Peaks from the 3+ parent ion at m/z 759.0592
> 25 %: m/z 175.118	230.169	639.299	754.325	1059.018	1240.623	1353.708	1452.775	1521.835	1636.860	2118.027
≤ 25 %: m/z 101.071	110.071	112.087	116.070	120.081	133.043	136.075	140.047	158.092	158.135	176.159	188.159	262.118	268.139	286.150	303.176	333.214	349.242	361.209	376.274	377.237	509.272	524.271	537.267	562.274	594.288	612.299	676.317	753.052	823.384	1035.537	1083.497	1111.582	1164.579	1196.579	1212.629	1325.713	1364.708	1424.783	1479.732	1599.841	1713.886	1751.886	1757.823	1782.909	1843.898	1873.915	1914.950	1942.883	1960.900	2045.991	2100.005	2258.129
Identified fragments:
tag ion: 230.169
y10: 1521.835
y1: 175.118
b6: 1240.623
b4: 754.325
b8: 1452.775
b3: 639.299
b7: 1353.708
y11: 1636.860
b10: 1713.886
b1: 361.209
y6: 823.384
y13: 1914.950
y8: 1035.537
b9: 1599.841
b11: 1873.915
immonium F: 120.081
a6: 1212.629
a7: 1325.713
immonium C(cam): 133.043
y2-NH3: 286.150
a1: 333.214
y5: 676.317
b6-NH3(2+): 612.299
b5: 1111.582
b2: 524.271
y12: 1751.886
immonium R-NH3: 112.087
y9: 1164.579
a8: 1424.783
immonium Q: 101.071
precursor-H2O(3+): 753.052
y1-NH3: 158.092
y2: 303.176
immonium Y: 136.075
y4: 562.274
int FN: 262.118
Peptide: [TMT6plex]-MYDDK[TMT6plex]EIVFNC[Carbamidomethyl]VQR
Certainty: 99%
Close rivals: none in contention
Calculated mass: 2274.1543 Da | Intensity explained: 63% | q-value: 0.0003 | From protein: Glutathione S-transferase 3, mitochondrial (NEMVEDRAFT_v1g240887, A7RV33) | Location: 45-58 | Species: Nematostella vectensis | Precursor neutral mass: 2274.156 Da

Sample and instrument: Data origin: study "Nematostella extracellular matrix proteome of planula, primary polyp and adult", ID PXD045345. The origin of the sample is Nematostella vectensis. Recorded for this sample: material: decellularized mesoglea (extracellular matrix). The digest was prepared with trypsin. What were the spectra measured on? Q Exactive.